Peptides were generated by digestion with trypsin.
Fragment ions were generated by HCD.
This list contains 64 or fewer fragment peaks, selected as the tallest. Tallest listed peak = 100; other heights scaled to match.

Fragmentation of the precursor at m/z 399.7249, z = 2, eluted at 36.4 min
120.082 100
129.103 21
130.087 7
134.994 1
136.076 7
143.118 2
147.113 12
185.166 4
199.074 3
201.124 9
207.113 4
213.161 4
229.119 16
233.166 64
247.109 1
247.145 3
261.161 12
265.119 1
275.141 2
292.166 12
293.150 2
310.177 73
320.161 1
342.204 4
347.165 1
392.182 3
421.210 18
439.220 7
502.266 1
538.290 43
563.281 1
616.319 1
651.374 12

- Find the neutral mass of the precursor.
  Neutral mass = 2 × (m/z − 1.00728) = 797.435 Da.

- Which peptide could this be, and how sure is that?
  FLVEYK
Certainty: firm, 99%

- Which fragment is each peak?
  imm. F = 120.082; y2 = 310.177; a2 = 233.166; y4 = 538.290; y1-H2O = 129.103; y3-H2O = 421.210; int VE = 229.119; y1 = 147.113; y5 = 651.374; y2-H2O = 292.166; b2 = 261.161; int VE-CO = 201.124; y1-NH3 = 130.087; imm. Y = 136.076; y3 = 439.220; int LVE = 342.204; int LV = 213.161; int LV-CO = 185.166; int VEY = 392.182; y2-NH3 = 293.150

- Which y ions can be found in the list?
  y1, y2, y3, y4 and y5.

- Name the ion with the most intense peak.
  mz=120.082; ion=imm. F; description=the immonium ion of phenylalanine